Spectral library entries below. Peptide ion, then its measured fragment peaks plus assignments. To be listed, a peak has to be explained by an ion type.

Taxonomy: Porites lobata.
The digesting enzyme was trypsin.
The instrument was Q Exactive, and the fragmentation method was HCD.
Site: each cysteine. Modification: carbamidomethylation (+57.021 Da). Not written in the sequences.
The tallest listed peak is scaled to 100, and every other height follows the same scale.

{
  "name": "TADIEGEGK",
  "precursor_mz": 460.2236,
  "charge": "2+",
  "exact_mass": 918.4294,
  "Mz": [145.097, 86.097, 173.092, 74.061, 129.102, 147.113, 747.351, 204.134, 288.119, 519.240, 84.045, 102.055, 84.081, 632.324, 130.086, 390.198, 155.081, 88.040, 101.108, 501.229],
  "abundance": [100, 59, 42, 38, 36, 31, 24, 21, 21, 18, 17, 16, 15, 13, 12, 12, 4, 3, 3, 3],
  "ion": ["a2+", "Imm-L/I", "b2+", "a1+", "y1-H2O+", "y1+", "y7+", "y2+", "b3+", "y5+", "Imm-E-H2O", "Imm-E", "Imm-K-NH3", "y6+", "y1-NH3+", "y4+", "b2-H2O+", "Imm-D", "Imm-K", "y5-H2O+"]
}
Estimated probability: 0.99

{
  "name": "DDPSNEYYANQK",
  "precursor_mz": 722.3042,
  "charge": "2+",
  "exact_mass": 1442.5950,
  "Mz": [607.278, 147.113, 786.378, 623.314, 129.102, 460.251, 136.076, 185.092, 1029.463, 1116.496, 389.215, 157.097, 428.178, 130.086, 915.422, 598.765, 203.066, 299.135, 258.145, 244.093, 281.124, 372.188, 275.171, 598.274, 231.061, 1213.543],
  "abundance": [100, 57, 52, 50, 45, 45, 45, 39, 38, 37, 35, 31, 31, 30, 25, 22, 20, 17, 17, 16, 16, 15, 14, 12, 11, 10],
  "ion": ["y10++", "y1+", "y6+", "y5+", "y1-H2O+", "y4+", "Imm-Y", "int PS", "y8+", "y9+", "y3+", "int PS-CO", "int PSNE", "y1-NH3+", "y7+", "y10-NH3++", "a2+", "int PSN", "y2-NH3+", "int NE", "int PSN-H2O", "y3-NH3+", "y2+", "y10-H2O++", "b2+", "y10+"]
}
Estimated probability: 0.99

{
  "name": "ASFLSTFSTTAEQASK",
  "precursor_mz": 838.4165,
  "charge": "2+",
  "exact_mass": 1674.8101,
  "Mz": [120.081, 288.134, 922.447, 1257.595, 306.145, 1069.517, 1170.563, 835.415, 433.240, 734.368, 391.234, 233.165, 305.182, 562.284, 234.145, 633.321, 419.229, 147.113, 201.123, 348.191, 261.159, 235.108, 1370.679, 129.102, 330.182, 416.212, 1239.585, 159.076, 207.113, 488.250, 506.260, 189.087, 130.086, 217.118, 576.779, 415.230, 589.300],
  "abundance": [100, 91, 55, 54, 42, 39, 29, 22, 17, 15, 15, 14, 14, 13, 13, 13, 10, 10, 9, 9, 9, 8, 8, 7, 7, 5, 5, 5, 5, 5, 5, 4, 4, 4, 4, 4, 4],
  "ion": ["Imm-F", "b3-H2O+", "y9+", "y12+", "b3+", "y10+", "y11+", "y8+", "y4+", "y7+", "a4+", "int FL-CO", "y3+", "y5+", "y2+", "y6+", "b4+", "y1+", "int LS", "int SFL", "int FL", "int SF", "y13+", "y1-H2O+", "int SFL-H2O", "y4-NH3+", "y12-H2O+", "b2+", "int SF-CO", "b5-H2O+", "b5+", "int ST", "y1-NH3+", "y2-NH3+", "y11-H2O++", "y4-H2O+", "b6-H2O+"]
}
Estimated probability: 0.99

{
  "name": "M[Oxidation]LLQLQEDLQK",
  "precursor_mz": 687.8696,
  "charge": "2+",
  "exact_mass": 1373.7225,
  "Mz": [233.132, 261.127, 374.211, 873.467, 1114.610, 1001.525, 984.500, 760.383, 147.113, 310.212, 197.128, 129.102, 632.325, 388.255, 503.282, 130.086, 258.145, 275.171, 743.355, 983.517, 102.055, 101.071, 502.269],
  "abundance": [100, 71, 58, 37, 33, 29, 22, 20, 17, 16, 16, 16, 13, 12, 12, 10, 9, 9, 8, 7, 7, 7, 6],
  "ion": ["a2+", "b2+", "b3+", "y7+", "y9+", "y8+", "y8-NH3+", "y6+", "y1+", "b3-CH4SO+", "b2-CH4SO+", "y1-H2O+", "y5+", "y3+", "y4+", "y1-NH3+", "y2-NH3+", "y2+", "y6-NH3+", "y8-H2O+", "Imm-E", "Imm-Q", "b4+"]
}
Estimated probability: 0.99

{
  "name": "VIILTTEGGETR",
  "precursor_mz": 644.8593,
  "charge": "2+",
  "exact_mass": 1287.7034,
  "Mz": [185.165, 213.160, 850.389, 1076.557, 963.473, 326.244, 749.342, 519.252, 199.180, 227.175, 648.294, 276.167, 529.777, 1059.533, 175.119, 1058.546, 215.139, 473.236, 328.222, 462.232, 439.329, 945.461, 832.377, 310.212, 411.333],
  "abundance": [100, 81, 46, 45, 29, 28, 21, 16, 15, 12, 11, 11, 6, 6, 5, 4, 3, 3, 3, 3, 3, 2, 2, 2, 2],
  "ion": ["a2+", "b2+", "y8+", "y10+", "y9+", "b3+", "y7+", "y5+", "int II-CO", "int II", "y6+", "y2+", "y10-H2O++", "y10-NH3+", "y1+", "y10-H2O+", "int LT", "y9-H2O++", "int ILT", "y4+", "b4+", "y9-H2O+", "y8-H2O+", "int ILT-H2O", "a4+"]
}
Estimated probability: 0.99